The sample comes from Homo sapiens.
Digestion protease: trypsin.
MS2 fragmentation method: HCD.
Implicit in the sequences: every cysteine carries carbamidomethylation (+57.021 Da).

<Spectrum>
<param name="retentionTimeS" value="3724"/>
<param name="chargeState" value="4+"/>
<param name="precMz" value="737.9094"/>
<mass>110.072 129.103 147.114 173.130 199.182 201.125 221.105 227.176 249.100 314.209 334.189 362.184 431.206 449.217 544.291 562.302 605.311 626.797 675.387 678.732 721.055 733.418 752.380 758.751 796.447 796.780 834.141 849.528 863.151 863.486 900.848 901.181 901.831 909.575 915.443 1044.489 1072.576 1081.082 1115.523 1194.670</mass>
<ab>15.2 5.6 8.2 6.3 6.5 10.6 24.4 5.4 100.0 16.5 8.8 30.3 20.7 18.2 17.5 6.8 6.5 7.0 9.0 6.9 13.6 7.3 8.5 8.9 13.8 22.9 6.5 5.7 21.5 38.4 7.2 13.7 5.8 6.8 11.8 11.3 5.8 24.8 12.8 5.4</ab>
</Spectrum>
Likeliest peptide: (-17.03)-QHISILLPKVRLALMHAEYFMNNVK
Certainty: 0.99
Lower-ranked matches: none in contention
Mods: cyclisation to pyroglutamate on the N-terminus | Formula: C136H218N36O33S2 | Calculated mass: 2947.5928 Da | Matched intensity: 95% | Bonds covered: 13 of 24 | Protein: Kelch-like protein 10 (KLHL10, Q6JEL2) | Location: 220-244 | Precursor neutral mass: 2947.608 Da
Identified fragments: Imm-H (110.072), y1-H2O (129.103), y1 (147.114), internal IS-CO (173.130), internal IL-CO (199.182), internal IS (201.125), a2 (221.105), internal IL (227.176), b2 (249.100), internal ISI (314.209), a3 (334.189), b3 (362.184), b4-H2O (431.206), b4 (449.217), b5-H2O (544.291), b5 (562.302), y5 (605.311), y10^2 (626.797), b6 (675.387), b18^3 (678.732), y18^3 (721.055), y6 (752.380), y19^3 (758.751), y20^3 (796.447), y20^3 13C (796.780), y21^3 (834.141), y22^3 (863.151), y22^3 13C (863.486), y23^3 (900.848), y23^3 13C (901.181), y7 (915.443), y8 (1044.489), y18-NH3^2 (1072.576), y18^2 (1081.082), y9 (1115.523)